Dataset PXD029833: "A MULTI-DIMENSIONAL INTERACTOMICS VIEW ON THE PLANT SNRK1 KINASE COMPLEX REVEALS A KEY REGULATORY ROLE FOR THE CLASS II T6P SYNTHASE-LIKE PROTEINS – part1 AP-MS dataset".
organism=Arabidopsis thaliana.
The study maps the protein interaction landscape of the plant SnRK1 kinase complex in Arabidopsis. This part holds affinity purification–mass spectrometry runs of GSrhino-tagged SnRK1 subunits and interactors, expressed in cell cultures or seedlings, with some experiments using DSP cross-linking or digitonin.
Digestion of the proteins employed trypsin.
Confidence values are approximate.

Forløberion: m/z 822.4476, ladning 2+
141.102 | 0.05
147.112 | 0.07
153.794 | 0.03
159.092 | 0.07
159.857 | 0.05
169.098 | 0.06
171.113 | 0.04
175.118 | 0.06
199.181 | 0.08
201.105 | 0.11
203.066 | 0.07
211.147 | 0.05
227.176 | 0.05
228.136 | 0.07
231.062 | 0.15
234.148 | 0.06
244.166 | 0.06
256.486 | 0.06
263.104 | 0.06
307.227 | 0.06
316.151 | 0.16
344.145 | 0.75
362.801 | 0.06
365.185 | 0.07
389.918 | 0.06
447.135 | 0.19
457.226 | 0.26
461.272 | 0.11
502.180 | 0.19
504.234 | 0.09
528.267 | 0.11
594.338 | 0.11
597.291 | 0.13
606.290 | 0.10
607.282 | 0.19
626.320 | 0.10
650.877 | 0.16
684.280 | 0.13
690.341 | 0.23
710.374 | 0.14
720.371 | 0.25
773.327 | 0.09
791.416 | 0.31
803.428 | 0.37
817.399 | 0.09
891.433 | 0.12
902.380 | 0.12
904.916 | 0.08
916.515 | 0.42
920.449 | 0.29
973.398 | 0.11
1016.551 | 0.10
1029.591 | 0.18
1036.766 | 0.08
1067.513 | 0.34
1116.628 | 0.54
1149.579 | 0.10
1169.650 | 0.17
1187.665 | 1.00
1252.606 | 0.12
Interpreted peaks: {"147.11": "y1", "461.27": "y4", "690.34": "y6", "803.43": "y7", "916.52": "y8", "1029.59": "y9", "1116.63": "y10", "1187.67": "y11", "594.34": "y11^2", "650.88": "y12^2", "231.06": "b2", "344.15": "b3", "457.23": "b4", "528.27": "b5", "1169.65": "y11-H2O", "597.29": "b6-H2O", "710.37": "b7-H2O", "203.07": "a2", "316.15": "a3", "199.18": "internal LI-CO", "227.18": "internal LI", "228.14": "internal LN"}
Peptide candidates:
#1 DDLIASLILNDKGEK - 99%
Modifications: none
Molecular formula: C71H122N18O26
Calculated mass: 1642.8778 Da
Error: +1.8 ppm
Explained intensity: 56%
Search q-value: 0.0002
Neutral mass: 1642.881 Da
Probable second peptide in the scan: SDEDMFEAIGNAMSK/2 at m/z 822.85, with y3 365.19, b4 447.14, y7 720.37, y9 920.45, y10 1067.51